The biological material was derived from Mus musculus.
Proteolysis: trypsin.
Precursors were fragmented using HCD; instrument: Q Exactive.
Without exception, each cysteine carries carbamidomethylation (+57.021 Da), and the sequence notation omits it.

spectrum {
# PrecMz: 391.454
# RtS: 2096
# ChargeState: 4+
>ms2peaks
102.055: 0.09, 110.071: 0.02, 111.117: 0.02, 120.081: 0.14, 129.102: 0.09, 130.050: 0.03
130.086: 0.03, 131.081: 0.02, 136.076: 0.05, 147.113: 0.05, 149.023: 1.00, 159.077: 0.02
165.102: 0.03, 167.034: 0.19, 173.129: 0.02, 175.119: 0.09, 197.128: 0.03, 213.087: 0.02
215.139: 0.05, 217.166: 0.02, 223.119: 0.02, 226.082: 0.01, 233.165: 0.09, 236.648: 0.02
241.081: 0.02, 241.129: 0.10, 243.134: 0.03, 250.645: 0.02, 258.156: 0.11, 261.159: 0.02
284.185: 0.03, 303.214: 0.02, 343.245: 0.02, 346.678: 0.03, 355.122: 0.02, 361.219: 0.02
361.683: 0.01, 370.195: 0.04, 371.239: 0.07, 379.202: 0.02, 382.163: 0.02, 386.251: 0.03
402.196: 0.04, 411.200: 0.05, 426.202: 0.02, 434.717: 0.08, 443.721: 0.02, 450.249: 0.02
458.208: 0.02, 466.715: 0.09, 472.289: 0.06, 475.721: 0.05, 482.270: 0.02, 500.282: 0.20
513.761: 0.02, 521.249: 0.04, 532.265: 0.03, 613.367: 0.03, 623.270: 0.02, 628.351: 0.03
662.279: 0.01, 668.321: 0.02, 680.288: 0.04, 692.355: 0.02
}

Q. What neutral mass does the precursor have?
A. 1561.787 Da, the result of (m/z minus 1.00728) times 4.

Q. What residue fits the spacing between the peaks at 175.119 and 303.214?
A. Spacing 128.095 -> lysine (K), residue mass 128.095.

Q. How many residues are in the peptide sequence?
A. 12 amino acid residues.

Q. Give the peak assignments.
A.
y1 +R	175.119
y2 +K	303.214
y3 +M[Oxidation]	450.249
y5 +NQ	692.355
y5++	346.678
y6++ +E	411.200
y7++ +E	475.721
y8++ +L	532.265
b2 +TR	258.156
b3 +L	371.239
b4 +E	500.282
b4++	250.645
b5 +L	613.367
y3-CH4SO	386.251
y5-CH4SO	628.351
y6-CH4SO++	379.202
y6-H2O++	402.196
y7-CH4SO++	443.721
y7-H2O++	466.715
b2-NH3	241.129
b4-H2O	482.270
a3	343.245
a4	472.289
imm E	102.055

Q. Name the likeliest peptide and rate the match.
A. TRLELEENQM[Oxidation]KR
Confidence in the match: very strong